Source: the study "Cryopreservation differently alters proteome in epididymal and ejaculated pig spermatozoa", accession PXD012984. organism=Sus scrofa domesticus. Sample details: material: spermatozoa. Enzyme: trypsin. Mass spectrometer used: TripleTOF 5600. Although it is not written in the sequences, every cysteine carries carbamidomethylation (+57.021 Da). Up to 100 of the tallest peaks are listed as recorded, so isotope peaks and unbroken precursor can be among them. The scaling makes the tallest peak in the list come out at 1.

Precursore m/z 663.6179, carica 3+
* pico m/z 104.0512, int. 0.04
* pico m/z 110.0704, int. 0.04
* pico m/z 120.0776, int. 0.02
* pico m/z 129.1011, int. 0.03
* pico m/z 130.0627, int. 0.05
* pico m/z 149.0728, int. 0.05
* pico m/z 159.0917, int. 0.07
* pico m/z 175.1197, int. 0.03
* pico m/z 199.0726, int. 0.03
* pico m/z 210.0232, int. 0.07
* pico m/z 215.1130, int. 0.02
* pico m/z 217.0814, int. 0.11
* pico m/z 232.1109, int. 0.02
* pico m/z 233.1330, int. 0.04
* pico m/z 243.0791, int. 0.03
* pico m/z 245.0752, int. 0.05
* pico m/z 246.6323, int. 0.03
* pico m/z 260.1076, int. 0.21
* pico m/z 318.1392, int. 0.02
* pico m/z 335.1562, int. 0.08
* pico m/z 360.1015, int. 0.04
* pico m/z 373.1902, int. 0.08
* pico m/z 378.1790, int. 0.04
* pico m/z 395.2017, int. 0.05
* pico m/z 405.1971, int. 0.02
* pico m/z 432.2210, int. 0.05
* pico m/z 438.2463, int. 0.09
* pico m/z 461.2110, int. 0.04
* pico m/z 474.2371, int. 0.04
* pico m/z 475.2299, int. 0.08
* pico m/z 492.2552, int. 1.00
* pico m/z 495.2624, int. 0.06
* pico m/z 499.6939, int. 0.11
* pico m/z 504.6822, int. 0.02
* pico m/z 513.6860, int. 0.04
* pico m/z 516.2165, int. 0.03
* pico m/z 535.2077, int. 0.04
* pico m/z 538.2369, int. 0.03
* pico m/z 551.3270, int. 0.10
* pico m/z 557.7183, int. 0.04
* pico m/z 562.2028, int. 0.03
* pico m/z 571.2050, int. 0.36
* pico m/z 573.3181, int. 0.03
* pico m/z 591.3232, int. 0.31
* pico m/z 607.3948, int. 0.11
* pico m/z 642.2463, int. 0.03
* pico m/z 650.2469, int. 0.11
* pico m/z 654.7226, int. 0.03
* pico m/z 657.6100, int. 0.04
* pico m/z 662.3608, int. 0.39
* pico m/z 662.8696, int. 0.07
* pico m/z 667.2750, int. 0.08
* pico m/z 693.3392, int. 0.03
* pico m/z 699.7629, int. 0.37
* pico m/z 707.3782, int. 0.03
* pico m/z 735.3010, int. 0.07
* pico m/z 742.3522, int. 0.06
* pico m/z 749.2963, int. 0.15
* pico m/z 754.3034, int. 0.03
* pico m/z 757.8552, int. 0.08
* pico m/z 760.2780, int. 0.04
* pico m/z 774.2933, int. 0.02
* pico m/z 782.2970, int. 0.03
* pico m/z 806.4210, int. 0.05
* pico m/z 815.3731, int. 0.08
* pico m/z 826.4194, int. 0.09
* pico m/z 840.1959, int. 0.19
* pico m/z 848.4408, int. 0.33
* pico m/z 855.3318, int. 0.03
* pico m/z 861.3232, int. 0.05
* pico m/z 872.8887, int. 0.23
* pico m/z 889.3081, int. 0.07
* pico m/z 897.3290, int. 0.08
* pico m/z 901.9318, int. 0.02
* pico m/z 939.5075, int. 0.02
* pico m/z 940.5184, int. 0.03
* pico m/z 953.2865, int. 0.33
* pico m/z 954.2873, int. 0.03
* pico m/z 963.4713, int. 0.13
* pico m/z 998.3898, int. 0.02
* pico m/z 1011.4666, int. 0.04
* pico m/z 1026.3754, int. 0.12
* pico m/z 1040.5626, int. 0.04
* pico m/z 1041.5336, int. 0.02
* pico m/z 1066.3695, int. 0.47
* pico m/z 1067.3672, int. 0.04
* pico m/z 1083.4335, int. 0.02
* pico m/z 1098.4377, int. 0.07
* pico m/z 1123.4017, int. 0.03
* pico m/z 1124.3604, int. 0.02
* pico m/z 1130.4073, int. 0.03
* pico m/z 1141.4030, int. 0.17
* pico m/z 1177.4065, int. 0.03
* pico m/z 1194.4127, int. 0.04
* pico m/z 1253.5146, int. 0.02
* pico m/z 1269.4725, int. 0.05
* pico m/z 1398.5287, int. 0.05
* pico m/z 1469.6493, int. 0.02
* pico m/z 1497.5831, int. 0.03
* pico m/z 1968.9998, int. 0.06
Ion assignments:
m/z 175.1197: y1 +R
m/z 395.2017: y3 +YG
m/z 492.2552: y4 +P
m/z 246.6323: y4++
m/z 591.3232: y5 +V
m/z 848.4408: y7 +WA
m/z 963.4713: y8 +D
m/z 693.3392: y11++ +REH
m/z 757.8552: y12++ +E
m/z 815.3731: y13++ +D
m/z 872.8887: y14++ +D
m/z 245.0752: b2 +DE
m/z 360.1015: b3 +D
m/z 760.2780: b6 +DER
m/z 889.3081: b7 +E
m/z 1026.3754: b8 +H
m/z 513.6860: b8++
m/z 1141.4030: b9 +D
m/z 571.2050: b9++
m/z 1398.5287: b11 +WA
m/z 699.7629: b11++
m/z 1497.5831: b12 +V
m/z 749.2963: b12++
m/z 215.1130: y2-NH3
m/z 378.1790: y3-NH3
m/z 475.2299: y4-NH3
m/z 504.6822: b8-H2O++
m/z 1123.4017: b9-H2O
m/z 1124.3604: b9-NH3
m/z 562.2028: b9-H2O++
m/z 217.0814: a2
m/z 861.3232: a7
m/z 657.6100: precursor-H2O+++
m/z 538.2369: int(REHD)
m/z 110.0704: imm H
m/z 159.0917: imm W
Best candidate: DEDDEREHDWAVPYGR
Estimated confidence: very high, 99%
Lower-ranked matches: none
Modifications: none
Elemental formula: C84H117N25O32
Mass error: +1.1 ppm
Cleavages seen: 12 of 15
Protein match: Amine oxidase (IL4I1, A0A8D0TQD1)
Species: Sus scrofa
Residues whose order the peaks leave open: D1-E2, W10-A11, Y14-G15